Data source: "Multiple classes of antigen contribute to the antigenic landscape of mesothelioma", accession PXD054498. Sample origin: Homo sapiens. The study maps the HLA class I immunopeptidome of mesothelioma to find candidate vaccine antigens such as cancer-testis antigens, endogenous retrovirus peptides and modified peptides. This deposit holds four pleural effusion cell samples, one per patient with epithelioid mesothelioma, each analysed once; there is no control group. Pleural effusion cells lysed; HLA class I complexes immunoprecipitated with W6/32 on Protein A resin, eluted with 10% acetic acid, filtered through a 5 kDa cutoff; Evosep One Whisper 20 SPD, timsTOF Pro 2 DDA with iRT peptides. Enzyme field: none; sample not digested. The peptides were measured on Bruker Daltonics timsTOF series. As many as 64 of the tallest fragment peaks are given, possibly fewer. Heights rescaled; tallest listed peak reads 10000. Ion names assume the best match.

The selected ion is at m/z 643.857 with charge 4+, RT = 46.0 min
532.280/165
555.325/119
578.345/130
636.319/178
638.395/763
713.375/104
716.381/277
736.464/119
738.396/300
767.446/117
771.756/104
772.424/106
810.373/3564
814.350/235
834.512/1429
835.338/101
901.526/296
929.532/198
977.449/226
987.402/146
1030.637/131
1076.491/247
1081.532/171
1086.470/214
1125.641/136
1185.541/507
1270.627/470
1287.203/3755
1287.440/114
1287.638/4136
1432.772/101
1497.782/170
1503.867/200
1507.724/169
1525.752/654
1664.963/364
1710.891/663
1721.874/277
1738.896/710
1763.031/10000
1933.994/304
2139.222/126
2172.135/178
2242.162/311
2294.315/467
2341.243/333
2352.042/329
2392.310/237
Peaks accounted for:
y16	1763.031
b6	810.373
y8	834.512
y6	638.395
b14	1738.896
a14	1710.891
b12-NH3	1525.752
y20	2294.315
b20-NH3	2341.243
b19-NH3	2242.162
b14-NH3	1721.874
y21-NH3	2392.310
int. DRLF	532.280
y10	1030.637
Proposed peptide: YDRLFDYRGRLSPVPVPRAVPV
Probability correct: 60%
Precursor neutral mass: 2571.399 Da